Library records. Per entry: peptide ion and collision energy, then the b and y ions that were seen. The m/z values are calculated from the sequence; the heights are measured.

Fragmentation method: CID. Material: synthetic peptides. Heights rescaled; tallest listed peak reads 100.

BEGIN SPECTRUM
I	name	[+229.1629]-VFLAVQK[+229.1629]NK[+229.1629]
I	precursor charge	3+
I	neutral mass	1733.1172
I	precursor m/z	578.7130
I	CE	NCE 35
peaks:
703.450:100.00 (y8^2+)
629.916:24.07 (y7^2+)
329.239:20.37 (b1)
488.321:20.37 (y4^2+)
537.855:16.66 (y5^2+)
660.428:16.66 (b4)
622.910:14.82 (b7^2+)
679.932:14.82 (b8^2+)
476.307:12.96 (b2)
490.319:12.96 (y2)
376.276:11.11 (y1)
424.292:9.26 (y3^2+)
589.391:9.26 (b3)
759.497:9.26 (b5)
847.577:3.70 (y3)
887.555:3.70 (b6)
975.635:3.70 (y4)
188.642:1.85 (y1^2+)
1074.703:1.85 (y5)
END SPECTRUM

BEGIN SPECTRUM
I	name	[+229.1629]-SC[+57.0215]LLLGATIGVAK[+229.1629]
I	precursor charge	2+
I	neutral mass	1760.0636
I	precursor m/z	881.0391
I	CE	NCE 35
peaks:
945.593:100.00 (y8)
703.401:83.01 (b4)
816.485:81.01 (b5)
603.403:62.99 (y4)
817.534:60.99 (y6)
1058.677:52.98 (y9)
590.317:42.99 (b3)
944.544:37.01 (b7)
376.276:34.01 (y1)
447.313:32.01 (y2)
716.487:27.00 (y5)
1045.591:25.00 (b8)
1171.761:24.00 (y10)
477.233:18.99 (b2)
1314.765:15.00 (b11)
1385.802:15.00 (b12)
873.507:13.00 (b6)
1215.697:12.00 (b10)
546.381:11.00 (y3)
888.572:11.00 (y7)
1158.675:9.00 (b9)
1284.845:6.00 (y11)
1444.876:5.00 (y12)
317.202:4.00 (b1)
722.942:1.00 (y12^2+)
END SPECTRUM

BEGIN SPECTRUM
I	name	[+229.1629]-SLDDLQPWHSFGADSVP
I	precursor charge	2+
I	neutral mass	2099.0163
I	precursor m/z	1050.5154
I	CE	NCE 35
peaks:
992.984:100.00 (b16^2+)
899.934:86.96 (b14^2+)
901.483:45.65 (b6)
943.450:45.65 (b15^2+)
660.340:19.57 (b4)
842.420:15.22 (b13^2+)
545.313:13.05 (b3)
1321.674:13.05 (b9)
806.901:10.87 (b12^2+)
1184.615:10.87 (b8)
661.341:8.70 (b9^2+)
704.857:6.52 (b10^2+)
773.424:6.52 (b5)
778.362:6.52 (y14^2+)
1199.548:6.52 (y11)
1408.706:4.35 (b10)
1440.691:4.35 (y13)
1555.774:4.35 (b11)
430.286:2.17 (b2)
664.307:2.17 (y12^2+)
916.416:2.17 (y9)
END SPECTRUM

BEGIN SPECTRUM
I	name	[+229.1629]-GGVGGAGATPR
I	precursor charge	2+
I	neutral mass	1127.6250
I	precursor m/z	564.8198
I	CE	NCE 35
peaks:
857.468:100.00 (b9)
686.358:54.15 (y8)
756.420:50.00 (b8)
685.383:33.33 (b7)
443.282:29.17 (b3)
272.172:20.84 (y2)
628.362:20.84 (b6)
344.213:16.66 (b2)
557.324:16.66 (b5)
785.426:16.66 (y9)
842.448:16.66 (y10)
343.683:12.50 (y8^2+)
500.303:12.50 (b4)
501.278:12.50 (y5)
629.337:12.50 (y7)
175.119:8.33 (y1)
287.192:8.33 (b1)
315.172:8.33 (y7^2+)
444.257:8.33 (y4)
954.521:8.33 (b10)
373.219:4.17 (y3)
END SPECTRUM

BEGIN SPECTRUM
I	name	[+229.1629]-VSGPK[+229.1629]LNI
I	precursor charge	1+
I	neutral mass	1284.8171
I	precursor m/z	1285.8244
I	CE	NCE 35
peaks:
957.593:100.00 (y7)
1154.730:72.02 (b7)
1040.687:71.00 (b6)
927.603:56.01 (b5)
870.561:34.01 (y6)
813.540:24.00 (y5)
416.271:2.00 (b2)
473.292:2.00 (b3)
716.487:2.00 (y4)
END SPECTRUM

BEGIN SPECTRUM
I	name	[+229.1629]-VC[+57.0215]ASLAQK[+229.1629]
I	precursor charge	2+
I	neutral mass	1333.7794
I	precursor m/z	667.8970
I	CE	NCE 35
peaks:
1006.555:100.00 (y7)
575.371:60.99 (y3)
376.276:58.98 (y1)
647.338:52.00 (b4)
775.488:52.00 (y5)
489.269:49.00 (b2)
504.334:45.00 (y2)
329.239:41.99 (b1)
760.422:41.99 (b5)
846.525:41.99 (y6)
831.460:39.99 (b6)
959.518:36.01 (b7)
560.306:29.00 (b3)
688.456:27.00 (y4)
344.731:25.00 (y4^2+)
503.781:3.00 (y7^2+)
423.766:1.00 (y6^2+)
END SPECTRUM

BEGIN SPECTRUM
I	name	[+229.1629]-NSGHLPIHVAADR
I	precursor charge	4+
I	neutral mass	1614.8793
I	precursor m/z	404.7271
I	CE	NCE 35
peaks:
362.540:100.00 (b8^3+)
432.220:93.02 (y4)
543.306:91.02 (b8^2+)
439.746:83.01 (y8^2+)
474.777:68.99 (b7^2+)
496.288:50.98 (y9^2+)
395.888:50.00 (y11^3+)
361.183:42.99 (y3)
369.708:42.99 (b5^2+)
531.289:37.99 (y5)
313.166:34.01 (b4^2+)
481.263:31.01 (b12^3+)
424.898:29.00 (y12^3+)
334.677:28.00 (y6^2+)
376.881:22.00 (y10^3+)
419.242:21.00 (b10^3+)
175.119:18.01 (y1)
266.148:16.00 (y5^2+)
431.245:15.00 (b2)
442.921:13.00 (b11^3+)
290.146:10.00 (y2)
391.219:9.00 (y7^2+)
418.235:9.00 (b6^2+)
488.267:9.00 (b3)
625.326:8.00 (b4)
738.410:6.00 (b5)
668.347:5.00 (y6)
293.500:3.00 (y8^3+)
331.194:3.00 (y9^3+)
564.817:3.00 (y10^2+)
261.149:2.00 (y7^3+)
593.328:2.00 (y11^2+)
628.359:2.00 (b10^2+)
948.546:2.00 (b7)
344.213:1.00 (b1)
721.391:1.00 (b12^2+)
878.484:1.00 (y8)
END SPECTRUM

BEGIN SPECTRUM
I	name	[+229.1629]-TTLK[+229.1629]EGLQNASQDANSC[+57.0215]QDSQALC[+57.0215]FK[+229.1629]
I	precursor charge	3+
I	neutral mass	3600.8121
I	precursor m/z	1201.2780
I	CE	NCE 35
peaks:
1137.010:100.00 (y18^2+)
923.010:58.01 (b13^2+)
1260.624:52.00 (b19^2+)
1082.587:48.00 (y7)
683.375:30.00 (y3)
1460.230:27.00 (b23^2+)
1757.815:27.00 (y13)
1015.550:26.00 (b15^2+)
1403.688:25.00 (b22^2+)
1572.735:24.00 (y11)
1368.169:23.00 (b21^2+)
796.459:21.00 (y4)
867.496:20.00 (y5)
1686.778:18.99 (y12)
865.496:14.00 (b12^2+)
958.528:14.00 (b14^2+)
801.467:13.00 (b11^2+)
1059.066:13.00 (b16^2+)
995.555:12.00 (y6)
1613.779:12.00 (b25^2+)
757.951:11.00 (b10^2+)
1485.703:11.00 (y10)
1514.894:11.00 (b10)
1031.650:10.00 (b5)
1443.857:10.00 (b9)
523.344:9.00 (y2)
1139.081:9.00 (b17^2+)
1304.140:9.00 (b20^2+)
1329.814:9.00 (b8)
516.329:8.00 (b5^2+)
722.432:8.00 (b9^2+)
1845.012:8.00 (b13)
665.411:7.00 (b8^2+)
902.608:7.00 (b4)
1088.672:7.00 (b6)
1325.672:7.00 (y9)
1350.613:6.00 (y22^2+)
1529.242:6.00 (y23^2+)
1729.985:6.00 (b12)
1872.842:6.00 (y14)
376.276:5.00 (y1)
1540.245:5.00 (b24^2+)
1585.784:5.00 (y24^2+)
1601.926:5.00 (b11)
601.381:4.00 (b7^2+)
1044.470:4.00 (y16^2+)
1286.092:4.00 (y21^2+)
1916.049:4.00 (b14)
843.893:3.00 (y12^2+)
1000.954:3.00 (y15^2+)
451.807:2.00 (b4^2+)
1201.756:2.00 (b7)
1636.308:2.00 (y25^2+)
545.350:1.00 (b3)
786.871:1.00 (y11^2+)
1079.988:1.00 (y17^2+)
1203.110:1.00 (b18^2+)
END SPECTRUM

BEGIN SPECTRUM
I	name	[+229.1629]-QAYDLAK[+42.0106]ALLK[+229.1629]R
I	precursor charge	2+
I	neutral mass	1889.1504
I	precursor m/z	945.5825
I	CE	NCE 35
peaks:
707.356:100.00 (b4)
1183.809:77.98 (y8)
592.329:62.01 (b3)
858.527:41.99 (b11^2+)
829.582:33.01 (y5)
1070.725:29.00 (y7)
891.477:27.00 (b6)
820.440:23.00 (b5)
429.266:22.00 (b2)
999.688:21.00 (y6)
1061.583:21.00 (b7)
758.545:20.00 (y4)
358.229:18.99 (b1)
1532.936:18.01 (y11)
1245.704:16.00 (b9)
1461.899:16.00 (y10)
645.461:15.00 (y3)
1298.836:15.00 (y9)
1716.046:13.00 (b11)
766.972:11.00 (y11^2+)
1132.620:10.00 (b8)
532.377:8.00 (y2)
1358.788:8.00 (b10)
731.453:7.00 (y10^2+)
649.922:5.00 (y9^2+)
500.347:2.00 (y6^2+)
679.898:2.00 (b10^2+)
531.295:1.00 (b7^2+)
535.866:1.00 (y7^2+)
END SPECTRUM